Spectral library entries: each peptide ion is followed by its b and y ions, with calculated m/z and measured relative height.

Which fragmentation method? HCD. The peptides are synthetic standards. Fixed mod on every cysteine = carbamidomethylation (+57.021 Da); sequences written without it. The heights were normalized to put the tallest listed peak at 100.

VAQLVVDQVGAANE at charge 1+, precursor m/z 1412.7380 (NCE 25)
262.103	2	y2
299.171	15	b3
333.140	1	y3
404.178	1	y4
412.255	38	b4
461.199	9	y5
511.324	73	b5
560.267	12	y6
610.392	45	b6
688.326	15	y7
725.419	23	b7
803.353	13	y8
853.478	91	b8
902.421	12	y9
952.546	100	b9
1001.490	3	y10
1009.568	23	b10
1080.605	31	b11
1114.574	2	y11
1151.642	24	b12
1242.632	2	y12
1265.685	3	b13

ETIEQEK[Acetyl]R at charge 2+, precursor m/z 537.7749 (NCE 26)
175.119	16	y1
231.098	18	b2
301.666	4	y4 2+
344.182	5	b3
345.224	23	y2
366.188	9	y5 2+
422.730	25	y6 2+
473.254	4	y7 2+
474.267	47	y3
602.326	81	y4
731.368	100	y5
844.452	36	y6
945.500	2	y7

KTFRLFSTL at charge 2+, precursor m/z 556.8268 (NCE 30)
132.102	33	y1
230.150	9	b2
233.150	33	y2
320.182	9	y3
377.218	2	b3
397.240	11	b6 2+
440.756	13	b7 2+
491.279	54	b8 2+
533.319	11	b4
646.404	17	b5
736.435	7	y6
793.472	26	b6
880.504	19	b7
883.504	57	y7
981.552	15	b8
984.551	100	y8

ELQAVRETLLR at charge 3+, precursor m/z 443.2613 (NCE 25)
175.119	3	y1
243.134	2	b2
288.203	3	y2
394.243	32	y6 2+
401.287	4	y3
443.777	40	y7 2+
479.296	100	y8 2+
502.335	3	y4
543.325	73	y9 2+
599.867	5	y10 2+
631.377	3	y5

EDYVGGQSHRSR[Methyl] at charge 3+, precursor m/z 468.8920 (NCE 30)
189.135	2	y1
245.077	6	b2
276.167	1	y2
328.683	2	y5 2+
408.140	1	b3
421.223	7	y7 2+
449.734	100	y8 2+
499.268	36	y9 2+
580.800	18	y10 2+
638.313	6	y11 2+

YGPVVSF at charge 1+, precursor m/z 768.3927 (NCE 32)
166.086	4	y1
221.092	6	b2
253.118	13	y2
318.145	81	b3
352.187	15	y3
417.213	100	b4
516.282	44	b5
548.308	28	y5
603.314	7	b6
605.329	4	y6

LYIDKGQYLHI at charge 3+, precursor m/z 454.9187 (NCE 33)
132.102	8	y1
269.161	100	y2
277.155	26	b2
382.245	14	y3
429.745	38	y7 2+
487.259	51	y8 2+
543.801	31	y9 2+
545.308	18	y4
625.332	18	y10 2+
633.361	3	b5
673.367	6	y5
730.388	81	y6
818.441	17	b7
858.483	29	y7
973.510	47	y8
981.504	14	b8

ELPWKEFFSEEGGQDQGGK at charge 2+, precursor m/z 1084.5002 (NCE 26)
243.134	1	b2
261.156	5	y3
389.214	10	y4
504.241	3	y5
689.321	2	y7
746.343	10	y8
783.404	4	b6
821.871	6	y15 2+
875.385	6	y9
930.472	5	b7
954.426	7	b16 2+
963.437	100	y17 2+
1004.428	4	y10
1019.979	11	y18 2+
1077.540	5	b8
1091.460	13	y11
1238.528	8	y12
1293.615	1	b10
1385.597	10	y13
1422.658	1	b11
1514.639	5	y14
1642.734	3	y15
1779.786	2	b15

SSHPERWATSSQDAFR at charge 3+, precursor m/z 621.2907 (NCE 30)
175.119	3	y1
312.130	12	b3
393.224	6	y3
476.225	1	b8 2+
526.749	2	b9 2+
662.823	3	y11 2+
723.342	3	y6
727.345	1	y12 2+
735.324	2	b13 2+
775.871	100	y13 2+
810.374	5	y7
844.400	7	y14 2+
911.422	3	y8